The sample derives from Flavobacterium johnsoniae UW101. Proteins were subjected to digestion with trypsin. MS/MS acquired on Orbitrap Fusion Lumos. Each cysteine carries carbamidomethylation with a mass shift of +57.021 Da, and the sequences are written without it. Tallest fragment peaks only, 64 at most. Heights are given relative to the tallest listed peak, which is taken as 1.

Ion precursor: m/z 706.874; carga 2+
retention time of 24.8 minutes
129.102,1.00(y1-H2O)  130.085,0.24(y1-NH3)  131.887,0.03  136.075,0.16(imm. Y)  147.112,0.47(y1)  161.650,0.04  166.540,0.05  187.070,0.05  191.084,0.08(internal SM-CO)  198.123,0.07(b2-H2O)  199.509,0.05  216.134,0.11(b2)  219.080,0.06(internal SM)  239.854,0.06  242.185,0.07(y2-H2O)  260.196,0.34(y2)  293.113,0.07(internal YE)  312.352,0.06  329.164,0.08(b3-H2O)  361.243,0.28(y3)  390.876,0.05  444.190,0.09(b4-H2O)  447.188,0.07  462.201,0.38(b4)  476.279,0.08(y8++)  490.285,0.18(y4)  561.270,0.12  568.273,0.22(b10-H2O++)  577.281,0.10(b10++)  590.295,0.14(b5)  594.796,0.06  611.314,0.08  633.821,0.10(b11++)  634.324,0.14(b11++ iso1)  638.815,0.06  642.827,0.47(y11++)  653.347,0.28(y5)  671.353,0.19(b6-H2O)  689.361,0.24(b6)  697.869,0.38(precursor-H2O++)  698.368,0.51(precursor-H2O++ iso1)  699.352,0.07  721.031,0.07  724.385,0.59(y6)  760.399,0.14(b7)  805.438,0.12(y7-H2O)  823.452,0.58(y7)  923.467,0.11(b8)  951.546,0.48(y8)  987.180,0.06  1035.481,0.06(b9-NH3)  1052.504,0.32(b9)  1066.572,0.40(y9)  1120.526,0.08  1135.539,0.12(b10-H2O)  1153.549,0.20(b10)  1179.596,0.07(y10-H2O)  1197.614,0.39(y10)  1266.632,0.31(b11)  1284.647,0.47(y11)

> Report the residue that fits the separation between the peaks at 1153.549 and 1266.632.
That is a gap of 113.083, so it matches leucine or isoleucine (L/I) (residue mass 113.084).

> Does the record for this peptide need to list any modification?
The answer is no.

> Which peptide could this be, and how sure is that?
KSMDKVAYETLK - 99%

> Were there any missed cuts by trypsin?
2 (after K1 and K5).

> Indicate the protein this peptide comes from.
Lipid/polyisoprenoid-binding YceI-like domain-containing protein (Fjoh_1780, A5FJ04), residues 90 to 101.

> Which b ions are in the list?
b2, b4, b5, b6, b7, b8, b9, b10 and b11.

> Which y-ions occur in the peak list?
y1, y2, y3, y4, y5, y6, y7, y8, y9, y10 and y11.